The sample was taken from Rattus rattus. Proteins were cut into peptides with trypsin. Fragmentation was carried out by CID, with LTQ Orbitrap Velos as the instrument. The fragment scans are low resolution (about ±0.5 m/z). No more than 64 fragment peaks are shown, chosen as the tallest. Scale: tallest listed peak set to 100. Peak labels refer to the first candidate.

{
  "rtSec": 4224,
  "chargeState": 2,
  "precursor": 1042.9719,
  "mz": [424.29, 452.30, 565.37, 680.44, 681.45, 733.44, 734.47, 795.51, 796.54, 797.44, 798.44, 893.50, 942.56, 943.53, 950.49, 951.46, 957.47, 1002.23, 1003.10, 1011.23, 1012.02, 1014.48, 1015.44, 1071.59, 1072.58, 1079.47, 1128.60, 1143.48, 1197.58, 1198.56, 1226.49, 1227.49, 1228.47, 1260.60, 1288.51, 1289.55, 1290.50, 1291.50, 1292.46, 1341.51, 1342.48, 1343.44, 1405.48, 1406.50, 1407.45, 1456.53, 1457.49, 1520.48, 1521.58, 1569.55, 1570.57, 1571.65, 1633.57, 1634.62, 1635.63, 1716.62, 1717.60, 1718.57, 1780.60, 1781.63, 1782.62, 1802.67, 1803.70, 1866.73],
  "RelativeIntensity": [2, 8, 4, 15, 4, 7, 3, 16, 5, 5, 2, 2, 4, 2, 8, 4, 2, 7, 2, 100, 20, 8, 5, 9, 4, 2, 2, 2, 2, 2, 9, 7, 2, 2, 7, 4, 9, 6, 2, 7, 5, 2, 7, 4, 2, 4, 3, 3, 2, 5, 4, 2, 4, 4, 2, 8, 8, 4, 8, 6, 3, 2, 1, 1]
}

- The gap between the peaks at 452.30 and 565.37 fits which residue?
  The peaks are 113.07 apart, matching leucine or isoleucine (L/I) with residue mass 113.08.

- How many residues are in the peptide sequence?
  Residues: 14.

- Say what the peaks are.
  797.44 = y6+, 1014.48 = y8+ +GC[Carbamidomethyl], 1290.50 = y10+ +FE, 1405.48 = y11+ +D, 1520.48 = y12+ +D, 1633.57 = y13+ +L, 452.30 = b1+ +[iTRAQ8plex]-F, 565.37 = b2+ +L, 680.44 = b3+ +D, 795.51 = b4+ +D, 942.56 = b5+ +F, 1071.59 = b6+ +E, 1128.60 = b7+ +G, 1288.51 = b8+ +C[Carbamidomethyl], 424.29 = a1+, 681.45 = b3+ iso1, 796.54 = b4+ iso1, 798.44 = y6+ iso1, 943.53 = b5+ iso1, 1015.44 = y8+ iso1, 1072.58 = b6+ iso1, 1289.55 = b8+ iso1, 1291.50 = y10+ iso1, 1406.50 = y11+ iso1, 1521.58 = y12+ iso1, 1634.62 = y13+ iso1

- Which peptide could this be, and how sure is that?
  [iTRAQ8plex]-FLDDFEGC[Carbamidomethyl]PSM[Oxidation]YQR (prob. 99%)

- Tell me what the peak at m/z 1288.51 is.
  The signal at m/z 1288.51 corresponds to b8+, namely the first 8 residues (FLDDFEGC), charge 1+.

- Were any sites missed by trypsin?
  Missed sites: 0.